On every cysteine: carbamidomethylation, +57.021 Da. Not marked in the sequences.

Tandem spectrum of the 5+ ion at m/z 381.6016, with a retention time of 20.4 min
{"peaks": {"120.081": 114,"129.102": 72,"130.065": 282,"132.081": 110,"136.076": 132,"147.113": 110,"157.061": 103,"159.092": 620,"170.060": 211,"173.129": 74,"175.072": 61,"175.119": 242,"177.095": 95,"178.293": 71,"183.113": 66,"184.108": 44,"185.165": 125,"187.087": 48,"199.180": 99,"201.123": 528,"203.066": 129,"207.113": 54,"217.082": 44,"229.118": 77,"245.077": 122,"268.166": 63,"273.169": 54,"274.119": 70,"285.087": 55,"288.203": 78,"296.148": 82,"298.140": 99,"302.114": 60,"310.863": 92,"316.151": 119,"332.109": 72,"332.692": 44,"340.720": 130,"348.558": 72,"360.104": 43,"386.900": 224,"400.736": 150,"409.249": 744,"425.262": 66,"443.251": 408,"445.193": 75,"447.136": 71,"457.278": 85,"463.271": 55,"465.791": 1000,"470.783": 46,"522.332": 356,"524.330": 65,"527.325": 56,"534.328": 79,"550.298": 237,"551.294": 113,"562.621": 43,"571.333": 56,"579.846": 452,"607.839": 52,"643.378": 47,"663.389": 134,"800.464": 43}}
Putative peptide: ISDEDWDIIHRVHLR
Assignment confidence: 99%
Chemical formula: C84H130N26O25
Calculated monoisotopic mass: 1902.9700 Da
Share of listed intensity explained: 66%
Peak assignments: y1 (175.119); y2 (288.203); y3 (425.262); y4 (524.330); y5²⁺ (340.720); y6²⁺ (409.249); y6³⁺ (273.169); y7²⁺ (465.791); y7³⁺ (310.863); y8²⁺ (522.332); y8³⁺ (348.558); y9²⁺ (579.846); y9³⁺ (386.900); b2 (201.123); b3 (316.151); b4 (445.193); y6-NH3 (800.464); y6-NH3²⁺ (400.736); y7-NH3²⁺ (457.278); y9-NH3²⁺ (571.333); b2-H2O (183.113); b3-H2O (298.140); a2 (173.129); internal SD-CO (175.072); internal SD (203.066); internal DE-CO (217.082); internal DI (229.118); internal DE (245.077); internal DW-CO (274.119); internal DW (302.114); internal SDE (332.109); internal DED (360.104); internal SDED (447.136); imm. W (159.092)

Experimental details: The biological source of the sample is Mus musculus. The sample: material: chromatoid body from testis; genotype: Smg6 germ-cell conditional knockout (Ngn3-Cre); extract: DDX4 immunoprecipitation (chromatoid body isolation). Proteins were digested with trypsin. Spectra were recorded on LTQ Orbitrap Elite using HCD fragmentation.